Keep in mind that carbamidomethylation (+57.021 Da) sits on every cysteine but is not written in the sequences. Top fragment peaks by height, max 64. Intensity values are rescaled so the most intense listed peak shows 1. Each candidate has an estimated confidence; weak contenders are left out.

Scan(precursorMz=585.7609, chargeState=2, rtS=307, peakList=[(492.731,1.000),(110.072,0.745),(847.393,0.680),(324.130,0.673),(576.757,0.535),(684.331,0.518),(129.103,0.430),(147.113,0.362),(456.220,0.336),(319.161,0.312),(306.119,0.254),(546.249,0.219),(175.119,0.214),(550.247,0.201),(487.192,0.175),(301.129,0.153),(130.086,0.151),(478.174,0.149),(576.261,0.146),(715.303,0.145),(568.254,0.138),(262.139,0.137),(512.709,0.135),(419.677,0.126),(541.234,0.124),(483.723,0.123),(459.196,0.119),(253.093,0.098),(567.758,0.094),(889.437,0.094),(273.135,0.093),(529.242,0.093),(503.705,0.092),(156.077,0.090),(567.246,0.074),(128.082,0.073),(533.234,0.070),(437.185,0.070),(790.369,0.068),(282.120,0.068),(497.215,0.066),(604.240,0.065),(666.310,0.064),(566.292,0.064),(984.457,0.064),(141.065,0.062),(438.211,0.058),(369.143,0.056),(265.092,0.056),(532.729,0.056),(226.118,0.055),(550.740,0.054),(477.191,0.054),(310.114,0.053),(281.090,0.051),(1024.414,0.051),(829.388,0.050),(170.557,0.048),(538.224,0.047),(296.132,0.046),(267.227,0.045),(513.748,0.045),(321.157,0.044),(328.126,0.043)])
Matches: {"ADHYVEHGDK": 0.99}
Molecular formula: C50H71N15O18
Calculated monoisotopic mass: 1169.5102 Da
Bonds covered: 8 of 9
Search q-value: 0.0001
Observed mass: 1169.507 Da
Residues the ladder does not order: V5-E6
Peaks accounted for: 147.113 y1, 262.139 y2, 319.161 y3, 456.220 y4, 684.331 y6, 847.393 y7, 984.457 y8, 492.731 y8++, 550.247 y9++, 324.130 b3, 487.192 b4, 715.303 b6, 1024.414 b9, 512.709 b9++, 129.103 y1-H2O, 130.086 y1-NH3, 438.211 y4-H2O, 829.388 y7-H2O, 483.723 y8-H2O++, 541.234 y9-H2O++, 306.119 b3-H2O, 568.254 b5-H2O, 503.705 b9-H2O++, 296.132 a3, 459.196 a4, 576.757 p-H2O++, 253.093 internal DH, 273.135 internal HY-CO, 301.129 internal HY, 310.114 internal HGD, 529.242 internal HYVE, 110.072 imm(H)

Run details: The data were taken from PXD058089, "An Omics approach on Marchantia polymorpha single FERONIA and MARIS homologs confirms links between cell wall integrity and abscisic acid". Origin (species): Marchantia polymorpha. Sample details: run type: fraction series; material: thallus with rhizoids; pooled conditions: Tak-1, Tak-2, Mpfer-1, Mpmri-1; extract: strong cation exchange fractionation; fraction: SCX fraction 7. Cleavage enzyme: trypsin. MS/MS on Q Exactive Plus, fragmentation by HCD.